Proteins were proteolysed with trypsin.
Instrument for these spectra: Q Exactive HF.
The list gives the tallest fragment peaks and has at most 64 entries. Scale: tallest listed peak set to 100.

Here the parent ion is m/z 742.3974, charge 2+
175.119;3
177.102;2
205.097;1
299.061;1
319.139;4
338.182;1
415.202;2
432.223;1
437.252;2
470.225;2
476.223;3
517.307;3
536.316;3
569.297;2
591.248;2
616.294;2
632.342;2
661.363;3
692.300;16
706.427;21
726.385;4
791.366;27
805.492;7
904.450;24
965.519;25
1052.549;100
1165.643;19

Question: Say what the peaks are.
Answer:
ion	m/z
y1	175.119
a2	177.102
b2	205.097
b3	319.139
y2	338.182
b4-17	415.202
b4	432.223
y3	437.252
y4	536.316
y6	706.427
y7	805.492
y8	965.519
y9	1052.549
y10	1165.643

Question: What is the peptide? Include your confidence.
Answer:
* GFNISC(+57.02)VGIVVYR, fairly high, 90%

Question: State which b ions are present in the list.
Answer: b2, b3 and b4.

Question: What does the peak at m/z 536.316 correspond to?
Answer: m/z 536.316 represents y4, namely the last 4 residues (VVYR), charge 1+.